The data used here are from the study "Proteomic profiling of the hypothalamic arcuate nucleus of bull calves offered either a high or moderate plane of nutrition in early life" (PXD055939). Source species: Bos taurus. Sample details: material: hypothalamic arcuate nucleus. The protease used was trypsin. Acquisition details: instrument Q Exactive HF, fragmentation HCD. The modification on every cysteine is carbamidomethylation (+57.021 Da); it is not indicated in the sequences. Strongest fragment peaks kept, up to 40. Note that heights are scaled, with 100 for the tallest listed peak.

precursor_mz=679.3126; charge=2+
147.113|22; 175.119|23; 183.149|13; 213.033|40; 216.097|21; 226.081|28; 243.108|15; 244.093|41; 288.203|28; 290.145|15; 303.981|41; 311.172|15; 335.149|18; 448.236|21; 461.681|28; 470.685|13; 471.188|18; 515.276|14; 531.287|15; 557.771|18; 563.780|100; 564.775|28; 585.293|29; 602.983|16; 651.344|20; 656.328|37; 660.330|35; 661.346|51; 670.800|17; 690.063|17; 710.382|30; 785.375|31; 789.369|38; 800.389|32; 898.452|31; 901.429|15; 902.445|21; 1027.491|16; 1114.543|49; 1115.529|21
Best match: NESELEAHLCR
P(correct): 0.99
Mods: only the fixed ones | Molecular formula: C54H88N18O21S | Theoretical neutral mass: 1356.6092 Da | Error: +1.1 ppm | Backbone bonds with an ion: 9 of 10 | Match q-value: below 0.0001 | Source protein: Cytoskeleton-associated protein 5 (CKAP5, A0AAA9T894) | Precursor neutral mass: 1356.611 Da | Order not fixed by the main ion series: N1-E2
Fragment assignments:
y(1) 175.119
a(2) 216.097
b(2)-H2O 226.081
b(2) 244.093
y(2) 335.149
y(3) 448.236
y(9)²⁺ 557.771
y(4) 585.293
y(5) 656.328
p-NH3²⁺ 670.800
y(6) 785.375
y(7) 898.452
y(8) 1027.491
y(9) 1114.543